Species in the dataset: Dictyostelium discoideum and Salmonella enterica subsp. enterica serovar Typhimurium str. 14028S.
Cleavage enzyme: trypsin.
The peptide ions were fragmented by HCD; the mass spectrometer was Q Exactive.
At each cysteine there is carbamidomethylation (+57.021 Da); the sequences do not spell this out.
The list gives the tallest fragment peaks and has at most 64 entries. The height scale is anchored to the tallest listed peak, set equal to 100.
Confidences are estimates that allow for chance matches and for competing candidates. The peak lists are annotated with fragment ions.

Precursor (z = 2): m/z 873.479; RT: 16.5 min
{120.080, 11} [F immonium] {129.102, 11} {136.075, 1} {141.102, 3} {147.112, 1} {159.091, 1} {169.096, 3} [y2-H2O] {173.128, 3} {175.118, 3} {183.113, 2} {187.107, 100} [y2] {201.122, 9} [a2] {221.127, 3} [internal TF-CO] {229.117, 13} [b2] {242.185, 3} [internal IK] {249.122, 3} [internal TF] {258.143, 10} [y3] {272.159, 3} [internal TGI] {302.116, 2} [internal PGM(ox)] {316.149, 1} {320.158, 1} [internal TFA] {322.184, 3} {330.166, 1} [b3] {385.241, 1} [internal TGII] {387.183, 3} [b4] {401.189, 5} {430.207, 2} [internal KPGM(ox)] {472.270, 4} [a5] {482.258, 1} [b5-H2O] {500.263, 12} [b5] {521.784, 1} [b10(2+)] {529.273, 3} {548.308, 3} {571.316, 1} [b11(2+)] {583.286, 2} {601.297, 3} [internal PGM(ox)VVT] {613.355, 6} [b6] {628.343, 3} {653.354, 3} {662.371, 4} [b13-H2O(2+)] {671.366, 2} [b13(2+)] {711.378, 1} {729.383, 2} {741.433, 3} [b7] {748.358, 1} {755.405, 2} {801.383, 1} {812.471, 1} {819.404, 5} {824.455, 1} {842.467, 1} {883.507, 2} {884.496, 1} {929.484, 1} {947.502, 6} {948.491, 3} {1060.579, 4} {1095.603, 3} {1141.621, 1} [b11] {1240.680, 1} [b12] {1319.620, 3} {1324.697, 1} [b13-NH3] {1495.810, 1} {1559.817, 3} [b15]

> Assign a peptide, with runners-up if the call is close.
VETGIIKPGM(ox)VVTFAPA
Estimated confidence: high, 98%

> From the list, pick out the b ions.
b2, b3, b4, b5, b6, b7, b10, b11, b12, b13 and b15.

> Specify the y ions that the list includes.
y2 and y3.